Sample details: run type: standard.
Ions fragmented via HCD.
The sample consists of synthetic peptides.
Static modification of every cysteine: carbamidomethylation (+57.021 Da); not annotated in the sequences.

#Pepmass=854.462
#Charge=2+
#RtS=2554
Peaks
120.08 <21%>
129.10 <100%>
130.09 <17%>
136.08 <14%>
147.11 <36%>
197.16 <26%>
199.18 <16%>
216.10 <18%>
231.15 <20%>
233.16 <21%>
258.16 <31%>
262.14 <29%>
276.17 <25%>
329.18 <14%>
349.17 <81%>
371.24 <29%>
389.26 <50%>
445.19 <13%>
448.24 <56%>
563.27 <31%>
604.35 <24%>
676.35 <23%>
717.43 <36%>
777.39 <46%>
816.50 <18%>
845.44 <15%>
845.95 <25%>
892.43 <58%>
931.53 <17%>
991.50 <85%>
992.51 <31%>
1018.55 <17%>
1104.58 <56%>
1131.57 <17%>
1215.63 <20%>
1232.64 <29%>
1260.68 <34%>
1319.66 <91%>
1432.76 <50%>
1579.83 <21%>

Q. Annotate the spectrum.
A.
| m/z | ion |
|---|---|
| 147.11 | y(1) |
| 262.14 | y(2) |
| 349.17 | y(3) |
| 448.24 | y(4) |
| 563.27 | y(5) |
| 676.35 | y(6) |
| 777.39 | y(7) |
| 892.43 | y(8) |
| 991.50 | y(9) |
| 1104.58 | y(10) |
| 1232.64 | y(11) |
| 1319.66 | y(12) |
| 1432.76 | y(13) |
| 1579.83 | y(14) |
| 276.17 | b(2) |
| 389.26 | b(3) |
| 604.35 | b(5) |
| 717.43 | b(6) |
| 816.50 | b(7) |
| 931.53 | b(8) |
| 1260.68 | b(11) |
| 129.10 | y(1)-H2O |
| 130.09 | y(1)-NH3 |
| 258.16 | b(2)-H2O |
| 371.24 | b(3)-H2O |
| 845.95 | p-NH3(2+) |
| 216.10 | int. SQ |
| 329.18 | int. ISQ |
| 445.19 | int. DTLD |
| 120.08 | imm F |

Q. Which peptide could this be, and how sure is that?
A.
* KFISQIVDTLDVSDK - almost certain

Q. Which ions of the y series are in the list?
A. y1, y2, y3, y4, y5, y6, y7, y8, y9, y10, y11, y12, y13 and y14.

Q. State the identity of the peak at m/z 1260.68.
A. The m/z 1260.68 peak is b(11), meaning the first 11 residues (KFISQIVDTLD), charge 1+.